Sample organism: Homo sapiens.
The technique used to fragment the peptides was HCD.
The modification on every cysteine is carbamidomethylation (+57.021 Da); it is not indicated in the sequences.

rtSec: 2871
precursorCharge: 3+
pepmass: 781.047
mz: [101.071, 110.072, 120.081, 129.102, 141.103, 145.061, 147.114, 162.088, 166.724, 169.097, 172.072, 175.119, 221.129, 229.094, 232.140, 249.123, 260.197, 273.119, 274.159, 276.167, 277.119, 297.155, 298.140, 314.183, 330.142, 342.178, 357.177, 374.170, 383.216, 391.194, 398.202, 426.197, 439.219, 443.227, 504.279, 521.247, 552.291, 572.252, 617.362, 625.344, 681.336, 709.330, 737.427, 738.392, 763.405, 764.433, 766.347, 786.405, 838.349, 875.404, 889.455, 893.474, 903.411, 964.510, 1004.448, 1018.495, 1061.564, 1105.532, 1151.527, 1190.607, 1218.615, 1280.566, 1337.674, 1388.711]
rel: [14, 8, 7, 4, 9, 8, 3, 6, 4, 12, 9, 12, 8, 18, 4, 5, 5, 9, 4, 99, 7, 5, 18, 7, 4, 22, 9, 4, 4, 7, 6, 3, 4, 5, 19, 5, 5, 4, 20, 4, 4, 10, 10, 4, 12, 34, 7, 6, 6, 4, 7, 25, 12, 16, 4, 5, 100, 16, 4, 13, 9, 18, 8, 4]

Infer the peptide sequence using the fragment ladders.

The precursor at m/z 781.047 with charge 3+ has a neutral mass of 2340.119 Da.

y series, read from the C-terminus, beginning at water plus a proton (19.018):
y1 175.119: +156.101 = R
y2 276.167: +101.048 = T
y3 391.194: +115.027 = D
y4 504.279: +113.085 = L/I
y5 617.362: +113.083 = L/I
y6 764.433: +147.071 = F
y7 893.474: +129.041 = E
y8 964.510: +71.036 = A
y9 1061.564: +97.054 = P
y10 1190.607: +129.043 = E
y11 1337.674: +147.067 = F
Last y ion to MH+: 1003.45 = an open gap

From a start of one proton (1.007), the b ions read from the N-terminal end:
b2 145.061: +144.054 = possibly G + S (order not shown)
b3 273.119: +128.058 = Q
b4 330.142: +57.023 = G
b5 443.227: +113.085 = L/I
b7 709.330: +266.103 = possibly E + H (order not shown)
b8 766.347: +57.017 = G
b9 903.411: +137.064 = H
b10 1004.448: +101.037 = T
b11 1151.527: +147.079 = F
b12 1280.566: +129.039 = E

Together the steps give [gap 144.054]QGL[gap 266.103]GHTFEPAEFLLDTR, with each open stretch written as its mass. I and L are not distinguished.

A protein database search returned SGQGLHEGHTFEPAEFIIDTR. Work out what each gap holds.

SG weighs 144.053, for the gap of 144.054.
HE weighs 266.102, for the gap of 266.103.
Calculated mass 2340.113 Da; observed 2340.119 Da.

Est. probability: 0.99
Annotated peaks: y_9+ at 1061.564, y_2+ at 276.167, y_6+ at 764.433, y_7+ at 893.474, y_5+ at 617.362, y_4+ at 504.279, internal-EPA at 298.140, b_12+ at 1280.566, y_8+ at 964.510, imm Q at 101.071, y_10+ at 1190.607, b_9+ at 903.411, internal-PA at 169.097, y_1+ at 175.119, b_7+ at 709.330, b_3+ at 273.119, internal-PA-CO at 141.103, imm H at 110.072, b_2+ at 145.061, internal-TF-CO at 221.129, y_11+ at 1337.674, imm F at 120.081, internal-FE at 277.119, y_3+ at 391.194, b_8+ at 766.347, internal-TF at 249.123, b_5+ at 443.227, b_4+ at 330.142, a_7+ at 681.336, b_10+ at 1004.448, y_3-NH3+ at 374.170, b_11+ at 1151.527, b_5-NH3+ at 426.197